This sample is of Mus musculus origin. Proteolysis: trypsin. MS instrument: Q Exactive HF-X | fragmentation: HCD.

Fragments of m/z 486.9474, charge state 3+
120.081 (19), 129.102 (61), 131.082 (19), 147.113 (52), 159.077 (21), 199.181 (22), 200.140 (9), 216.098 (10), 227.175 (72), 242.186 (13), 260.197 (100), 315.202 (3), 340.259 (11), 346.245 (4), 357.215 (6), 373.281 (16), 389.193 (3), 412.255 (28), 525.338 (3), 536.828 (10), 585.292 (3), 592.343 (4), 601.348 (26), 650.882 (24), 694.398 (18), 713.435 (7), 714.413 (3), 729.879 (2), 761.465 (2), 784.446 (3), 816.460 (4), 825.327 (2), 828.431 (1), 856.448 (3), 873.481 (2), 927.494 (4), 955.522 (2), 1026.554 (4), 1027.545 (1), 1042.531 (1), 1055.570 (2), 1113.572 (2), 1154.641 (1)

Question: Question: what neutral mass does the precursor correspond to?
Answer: In daltons, 1457.820, from (m/z − 1.00728) × 3.

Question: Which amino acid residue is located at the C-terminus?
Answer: Lysine (K)

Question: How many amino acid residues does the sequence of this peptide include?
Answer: Residues: 13.

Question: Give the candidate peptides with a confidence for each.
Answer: ASVEERITQVAKK (99%)

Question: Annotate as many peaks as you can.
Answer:
- y1-H2O, 129.102
- a2, 131.082
- y1, 147.113
- b2, 159.077
- y3, 346.245
- y9++, 536.828
- y10-H2O++, 592.343
- y10++, 601.348
- y11++, 650.882
- y12++, 694.398
Apparently also in the isolation window: TGGAYIPPAK, 2+, precursor 487.77. Ions: b3 216.098, y3 315.202, y4 412.255, y5 525.338, y8 816.460, y9 873.481